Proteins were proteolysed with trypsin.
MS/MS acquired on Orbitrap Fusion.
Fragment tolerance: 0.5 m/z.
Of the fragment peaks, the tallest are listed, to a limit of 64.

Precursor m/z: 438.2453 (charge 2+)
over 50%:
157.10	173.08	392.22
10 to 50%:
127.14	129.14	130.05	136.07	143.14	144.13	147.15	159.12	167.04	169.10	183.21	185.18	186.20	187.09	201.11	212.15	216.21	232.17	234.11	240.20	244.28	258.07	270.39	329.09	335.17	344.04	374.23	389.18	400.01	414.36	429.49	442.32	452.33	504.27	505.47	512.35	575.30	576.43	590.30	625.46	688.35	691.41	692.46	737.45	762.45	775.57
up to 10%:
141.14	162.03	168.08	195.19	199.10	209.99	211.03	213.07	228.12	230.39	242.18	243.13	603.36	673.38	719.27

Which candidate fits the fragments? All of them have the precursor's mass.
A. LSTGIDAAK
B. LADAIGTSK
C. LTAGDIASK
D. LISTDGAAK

Answer: B (LADAIGTSK). Per candidate, the matched b and y ions number 3 for A, 9 for B, 5 for C and 2 for D.

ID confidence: 0.99
Peak labels: [(157.10, "a2+"), (392.22, "y4+"), (185.18, "b2+"), (129.14, "y1-H2O+"), (691.41, "y7+"), (762.45, "y8+"), (374.23, "y4-H2O+"), (234.11, "y2+"), (335.17, "y3+"), (429.49, "p-H2O++"), (216.21, "y2-H2O+"), (147.15, "y1+"), (692.46, "y7+ 13C"), (673.38, "y7-H2O+")]